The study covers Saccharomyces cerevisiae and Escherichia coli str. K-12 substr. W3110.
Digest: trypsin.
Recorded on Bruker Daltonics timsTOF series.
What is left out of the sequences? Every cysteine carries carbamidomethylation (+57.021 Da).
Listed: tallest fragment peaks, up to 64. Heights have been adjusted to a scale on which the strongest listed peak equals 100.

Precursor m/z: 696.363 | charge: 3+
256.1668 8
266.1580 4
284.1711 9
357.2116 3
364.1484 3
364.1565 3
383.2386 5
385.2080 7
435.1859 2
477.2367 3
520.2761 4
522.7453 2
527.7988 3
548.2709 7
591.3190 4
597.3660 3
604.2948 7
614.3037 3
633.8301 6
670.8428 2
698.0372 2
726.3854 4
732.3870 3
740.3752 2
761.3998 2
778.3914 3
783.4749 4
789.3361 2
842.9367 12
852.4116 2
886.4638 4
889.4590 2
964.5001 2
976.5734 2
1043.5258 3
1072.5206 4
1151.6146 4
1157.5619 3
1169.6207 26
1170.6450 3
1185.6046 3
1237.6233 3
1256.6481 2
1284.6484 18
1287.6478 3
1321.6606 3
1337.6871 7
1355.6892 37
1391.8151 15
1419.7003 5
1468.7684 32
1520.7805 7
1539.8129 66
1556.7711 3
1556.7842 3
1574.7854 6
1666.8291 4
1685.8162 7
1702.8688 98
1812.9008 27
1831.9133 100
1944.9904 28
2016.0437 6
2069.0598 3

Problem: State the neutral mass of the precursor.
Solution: 2086.067 Da; that is (m/z − 1.00728) times 3.

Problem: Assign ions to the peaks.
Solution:
- y2 +HK, 284.1711
- y3 +V, 383.2386
- y5 +TL, 597.3660
- y7 +SV, 783.4749
- y9 2+ +RD, 527.7988
- y10 +D, 1169.6207
- y11 +N(+0.98), 1284.6484
- y12 +A, 1355.6892
- y13 +I, 1468.7684
- y14 +A, 1539.8129
- y15 +Y, 1702.8688
- y16 +E, 1831.9133
- y17 +I, 1944.9904
- y18 +A, 2016.0437
- b3 +AAI, 256.1668
- b4 +E, 385.2080
- b5 +Y, 548.2709
- b7 +AI, 732.3870
- y2-H2O, 266.1580
- y10-H2O, 1151.6146
- y11-H2O 2+, 633.8301
- y12-H2O, 1337.6871
- y13-NH3 2+, 726.3854
- y14-H2O 2+, 761.3998
- y15-NH3, 1685.8162
- y15-H2O 2+, 842.9367
- y17-NH3 2+, 964.5001
- a4, 357.2116
- a5, 520.2761
- internal EYA, 364.1484

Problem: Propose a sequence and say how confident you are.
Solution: AAIEYAIAN(+0.98)DRDSVTLVHK
Match probability: 99%

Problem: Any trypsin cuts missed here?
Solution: 1, located after R11.

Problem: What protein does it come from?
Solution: Isocitrate dehydrogenase [NADP] (icd, P08200, Escherichia coli), residues 212 to 230.